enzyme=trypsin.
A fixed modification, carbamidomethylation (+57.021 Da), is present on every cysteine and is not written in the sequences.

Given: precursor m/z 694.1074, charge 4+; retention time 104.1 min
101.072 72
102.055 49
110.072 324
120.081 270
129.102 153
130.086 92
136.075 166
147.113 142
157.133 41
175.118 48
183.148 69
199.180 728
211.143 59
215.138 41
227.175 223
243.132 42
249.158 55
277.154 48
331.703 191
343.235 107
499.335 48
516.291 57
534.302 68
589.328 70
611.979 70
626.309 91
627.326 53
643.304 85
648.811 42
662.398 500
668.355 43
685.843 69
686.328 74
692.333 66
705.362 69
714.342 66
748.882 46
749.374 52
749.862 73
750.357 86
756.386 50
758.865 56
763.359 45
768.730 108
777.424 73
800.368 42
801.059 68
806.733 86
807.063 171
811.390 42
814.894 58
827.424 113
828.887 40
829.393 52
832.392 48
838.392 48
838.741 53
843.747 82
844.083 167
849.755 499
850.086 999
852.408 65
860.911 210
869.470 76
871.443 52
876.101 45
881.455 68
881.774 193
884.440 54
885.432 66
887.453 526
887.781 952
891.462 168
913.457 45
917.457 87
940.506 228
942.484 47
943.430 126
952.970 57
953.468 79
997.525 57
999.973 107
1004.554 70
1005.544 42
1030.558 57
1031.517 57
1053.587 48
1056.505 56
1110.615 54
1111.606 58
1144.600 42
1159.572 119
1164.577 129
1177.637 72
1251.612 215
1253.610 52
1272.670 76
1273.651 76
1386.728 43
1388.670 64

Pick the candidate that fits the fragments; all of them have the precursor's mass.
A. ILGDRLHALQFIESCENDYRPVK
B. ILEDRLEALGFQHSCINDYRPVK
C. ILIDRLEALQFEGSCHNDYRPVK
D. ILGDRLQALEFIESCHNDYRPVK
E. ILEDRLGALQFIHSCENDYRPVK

B. Per candidate, the matched b and y ions number 12 for A, 28 for B, 11 for C, 11 for D and 13 for E.

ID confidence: almost certain
Fragment ions: Q immonium at 101.072, E immonium at 102.055, H immonium at 110.072, F immonium at 120.081, y1-H2O at 129.102, y1-NH3 at 130.086, Y immonium at 136.075, y1 at 147.113, a2 at 199.180, internal-LE-CO at 215.138, b2 at 227.175, internal-LE at 243.132, y5²⁺ at 331.703, y3 at 343.235, y4 at 499.335, internal-YRPV at 516.291, y15³⁺ at 611.979, y10²⁺ at 626.309, y5 at 662.398, y11-H2O²⁺ at 685.843, y11-NH3²⁺ at 686.328, y12-H2O²⁺ at 749.862, y12-NH3²⁺ at 750.357, y12²⁺ at 758.865, y6 at 777.424, y20³⁺ at 806.733, y20³⁺ isotope at 807.063, y13²⁺ at 832.392, y21³⁺ at 849.755, y21³⁺ isotope at 850.086, y14-NH3²⁺ at 852.408, y14²⁺ at 860.911, b7 at 869.470, b15²⁺ at 885.432, y22³⁺ at 887.453, y22³⁺ isotope at 887.781, y7 at 891.462, y15²⁺ at 917.457, b8 at 940.506, y16²⁺ at 952.970, y16²⁺ isotope at 953.468, y8 at 1004.554, b9 at 1053.587, b18²⁺ at 1056.505, b10 at 1110.615, y9 at 1164.577, y10 at 1251.612, y11 at 1388.670